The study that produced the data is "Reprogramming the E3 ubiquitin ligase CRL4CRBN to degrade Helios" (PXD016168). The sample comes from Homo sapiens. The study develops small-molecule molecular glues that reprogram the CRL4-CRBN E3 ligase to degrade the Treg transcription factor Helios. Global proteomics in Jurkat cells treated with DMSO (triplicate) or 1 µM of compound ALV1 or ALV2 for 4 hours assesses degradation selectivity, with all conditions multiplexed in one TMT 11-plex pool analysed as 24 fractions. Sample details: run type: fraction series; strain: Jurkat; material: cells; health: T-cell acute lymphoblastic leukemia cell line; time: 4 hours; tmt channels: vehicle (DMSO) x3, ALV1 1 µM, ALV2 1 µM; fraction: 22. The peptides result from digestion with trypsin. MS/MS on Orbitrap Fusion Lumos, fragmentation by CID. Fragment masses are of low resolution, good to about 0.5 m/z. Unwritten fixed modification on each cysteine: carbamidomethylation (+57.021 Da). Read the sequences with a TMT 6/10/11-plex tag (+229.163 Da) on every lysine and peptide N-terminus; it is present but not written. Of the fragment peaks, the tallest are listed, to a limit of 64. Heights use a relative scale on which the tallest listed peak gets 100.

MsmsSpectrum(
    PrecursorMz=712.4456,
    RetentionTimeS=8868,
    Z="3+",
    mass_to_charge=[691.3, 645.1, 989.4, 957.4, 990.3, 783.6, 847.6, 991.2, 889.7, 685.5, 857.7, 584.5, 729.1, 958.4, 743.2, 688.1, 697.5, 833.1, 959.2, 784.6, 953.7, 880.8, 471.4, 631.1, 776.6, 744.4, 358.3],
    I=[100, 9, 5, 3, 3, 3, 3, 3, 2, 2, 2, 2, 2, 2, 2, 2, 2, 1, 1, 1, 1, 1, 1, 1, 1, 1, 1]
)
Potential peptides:
* QLLLSFKPVM[Oxidation]QK | highly likely
PTMs: oxidation on M10 | Molecular formula: C91[13C]12H174N19[15N]3O23S | Theoretical neutral mass: 2134.3157 Da | Precursor error: -0.3 ppm | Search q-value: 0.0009 | Source protein: Eukaryotic translation initiation factor 4 gamma 2 (EIF4G2, P78344) | Residues: 807-818 | Organism: Homo sapiens | Observed mass: 2134.315 Da
Fragment annotation: {"645.1": "b(7)++", "847.6": "y(5)+", "889.7": "y(11)++"}